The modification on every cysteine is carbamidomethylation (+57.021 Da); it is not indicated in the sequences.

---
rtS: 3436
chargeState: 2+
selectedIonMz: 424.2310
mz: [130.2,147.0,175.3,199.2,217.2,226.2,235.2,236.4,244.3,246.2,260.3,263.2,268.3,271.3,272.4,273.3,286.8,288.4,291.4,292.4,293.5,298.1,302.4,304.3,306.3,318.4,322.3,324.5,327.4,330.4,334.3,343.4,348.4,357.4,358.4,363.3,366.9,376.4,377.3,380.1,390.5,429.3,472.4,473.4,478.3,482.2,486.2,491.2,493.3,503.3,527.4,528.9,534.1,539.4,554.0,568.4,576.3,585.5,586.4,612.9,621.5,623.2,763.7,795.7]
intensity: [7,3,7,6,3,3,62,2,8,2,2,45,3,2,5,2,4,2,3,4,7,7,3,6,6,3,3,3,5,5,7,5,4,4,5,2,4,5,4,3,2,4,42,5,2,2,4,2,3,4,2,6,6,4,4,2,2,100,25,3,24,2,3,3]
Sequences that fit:
1. DFIDIPK	0.99
Modified residues: none | Chemical formula: C40H62N8O12 | Theoretical neutral mass: 846.4487 Da | Share of listed intensity explained: 50% | Cleavages seen: 4 of 6 | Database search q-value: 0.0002 | Neutral mass: 846.447 Da
Labelled peaks: 244.3 is y2 | 357.4 is y3 | 472.4 is y4 | 585.5 is y5 | 263.2 is b2 | 226.2 is y2-H2O | 235.2 is a2

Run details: This one is from Sus scrofa domesticus. Sample conditions: strain: Pietrain; material: epididymal spermatozoa; health: mature fertile; fraction: gel band 15; extract: SDS extraction, SDS-PAGE in-gel tryptic digest. Peptides were produced with trypsin as the protease. Spectra were recorded on LTQ Orbitrap Velos using CID fragmentation. Fragments were measured at unit resolution, so match them within 0.5 m/z.